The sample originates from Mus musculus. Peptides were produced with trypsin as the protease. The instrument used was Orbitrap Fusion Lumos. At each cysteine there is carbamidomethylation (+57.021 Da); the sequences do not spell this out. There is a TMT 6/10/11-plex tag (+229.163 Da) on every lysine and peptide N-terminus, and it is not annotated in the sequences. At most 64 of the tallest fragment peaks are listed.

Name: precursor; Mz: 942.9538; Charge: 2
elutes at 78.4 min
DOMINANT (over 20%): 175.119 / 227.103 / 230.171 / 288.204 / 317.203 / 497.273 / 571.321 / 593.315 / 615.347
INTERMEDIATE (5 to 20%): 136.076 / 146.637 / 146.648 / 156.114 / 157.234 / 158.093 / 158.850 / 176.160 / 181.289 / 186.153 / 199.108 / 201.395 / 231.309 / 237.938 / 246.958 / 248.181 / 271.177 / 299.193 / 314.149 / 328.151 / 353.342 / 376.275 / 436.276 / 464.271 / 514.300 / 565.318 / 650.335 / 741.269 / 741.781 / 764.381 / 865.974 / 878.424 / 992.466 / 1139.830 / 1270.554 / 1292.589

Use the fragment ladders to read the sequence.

The precursor ion (m/z 942.9538, charge 2+) has a neutral mass of 1883.893 Da.

Take water plus a proton (19.018) as the start and read the y series from the C-terminus:
y1 175.119: +156.101 = R
y2 288.204: +113.085 = L/I
y4 514.300: +226.096 = a gap, perhaps E + P
y5 615.347: +101.047 = T
y 1292.589: +677.242 = an unresolved gap
Final y -> MH+: 592.31 = an unresolved gap

The b ladder begins at 1.007 (a proton) and is read from the N-terminus:
b1 317.203: +316.196 = S with the terminal +229.16
b2 464.271: +147.068 = F
b3 593.315: +129.044 = E
b4 650.335: +57.020 = G
b5 764.381: +114.046 = N
b6 878.424: +114.043 = N
b7 992.466: +114.042 = N
b9 1270.554: +278.088 = a gap, perhaps D + Y, or M + M(+15.99)

From these steps alone: SFEGNNN[gap 278.088]T[gap 226.096]LR. L stands for leucine or isoleucine, which have the same mass.

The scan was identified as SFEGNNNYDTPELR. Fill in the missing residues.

YD weighs 278.090, for the gap of 278.088.
PE weighs 226.095, for the gap of 226.096.
Calculated mass 1883.885 Da; observed 1883.893 Da.

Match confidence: 0.99
Peak labels: 175.119 -> y1, 288.204 -> y2, 514.300 -> y4, 615.347 -> y5, 1292.589 -> y11, 317.203 -> b1, 464.271 -> b2, 593.315 -> b3, 650.335 -> b4, 764.381 -> b5, 878.424 -> b6, 992.466 -> b7, 1270.554 -> b9, 158.093 -> y1-NH3, 271.177 -> y2-NH3, 497.273 -> y4-NH3, 436.276 -> a2, 565.318 -> a3, 199.108 -> TP internal, 227.103 -> PE internal, 328.151 -> TPE internal, 136.076 -> imm Y, 230.171 -> tag ion